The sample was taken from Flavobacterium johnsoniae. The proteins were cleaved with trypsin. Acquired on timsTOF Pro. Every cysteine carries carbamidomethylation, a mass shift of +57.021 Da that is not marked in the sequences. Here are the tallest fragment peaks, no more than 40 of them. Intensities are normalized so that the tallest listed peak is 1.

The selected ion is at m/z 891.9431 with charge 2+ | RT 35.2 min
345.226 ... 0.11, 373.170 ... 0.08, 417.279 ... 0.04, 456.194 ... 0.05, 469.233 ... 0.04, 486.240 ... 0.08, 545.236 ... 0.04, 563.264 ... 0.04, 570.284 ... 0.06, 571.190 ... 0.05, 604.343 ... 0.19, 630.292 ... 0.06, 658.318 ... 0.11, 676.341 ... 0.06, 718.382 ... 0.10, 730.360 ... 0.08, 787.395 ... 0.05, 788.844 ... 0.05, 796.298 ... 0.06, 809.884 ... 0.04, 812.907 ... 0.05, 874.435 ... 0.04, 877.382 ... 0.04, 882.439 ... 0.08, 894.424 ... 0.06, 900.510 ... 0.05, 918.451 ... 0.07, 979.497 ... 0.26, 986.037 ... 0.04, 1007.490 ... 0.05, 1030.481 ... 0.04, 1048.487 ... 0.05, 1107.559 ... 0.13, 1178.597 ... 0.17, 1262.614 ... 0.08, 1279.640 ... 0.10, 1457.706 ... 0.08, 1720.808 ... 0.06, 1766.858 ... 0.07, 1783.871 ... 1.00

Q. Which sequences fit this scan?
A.
  GTLTMTAQNFNTSAGLR (confidence 99%)

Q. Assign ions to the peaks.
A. 345.226 is y3, 486.240 is b5-H2O, 604.343 is y6, 658.318 is b7-H2O, 676.341 is b7, 718.382 is y7, 812.907 is y15^2+, 918.451 is b9, 979.497 is y9, 1048.487 is b10-NH3, 1107.559 is y10, 1178.597 is y11, 1262.614 is y12-NH3, 1279.640 is y12

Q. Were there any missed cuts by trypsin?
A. Missed sites: 0.